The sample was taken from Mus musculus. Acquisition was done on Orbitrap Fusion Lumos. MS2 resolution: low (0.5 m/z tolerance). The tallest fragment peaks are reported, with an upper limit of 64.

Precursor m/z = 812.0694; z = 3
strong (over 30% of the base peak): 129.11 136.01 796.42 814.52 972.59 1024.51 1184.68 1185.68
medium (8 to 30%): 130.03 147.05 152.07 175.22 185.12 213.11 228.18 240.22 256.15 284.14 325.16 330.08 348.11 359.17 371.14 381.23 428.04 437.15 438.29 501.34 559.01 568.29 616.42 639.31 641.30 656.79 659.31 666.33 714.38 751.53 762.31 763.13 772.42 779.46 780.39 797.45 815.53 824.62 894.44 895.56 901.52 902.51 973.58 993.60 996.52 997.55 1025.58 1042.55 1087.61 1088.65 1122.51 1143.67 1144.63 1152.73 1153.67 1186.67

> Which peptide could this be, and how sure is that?
* RVS(ph)QDLDVEKPDASPTSLQLR | 0.99

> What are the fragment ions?
y1 (175.22) | y5 (616.42) | y7 (814.52) | y8 (901.52) | y9 (972.59) | y10 (1087.61) | y11 (1184.68) | y12²⁺ (656.79) | b2 (256.15) | b5 (666.33) | b7 (894.44) | b8 (993.60) | b9 (1122.51) | b5-H3PO4 (568.29) | b7-H3PO4 (796.42) | b8-H3PO4 (895.56) | b9-H3PO4 (1024.51) | a1 (129.11) | a2 (228.18) | y7 M+1 (815.53) | y8 M+1 (902.51) | y9 M+1 (973.58) | b9-H3PO4 M+1 (1025.58) | y10 M+1 (1088.65) | y11 M+1 (1185.68)

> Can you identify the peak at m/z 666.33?
m/z 666.33: b5, the first 5 residues (RVSQD), charge 1+.

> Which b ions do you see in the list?
b2, b5, b7, b8 and b9.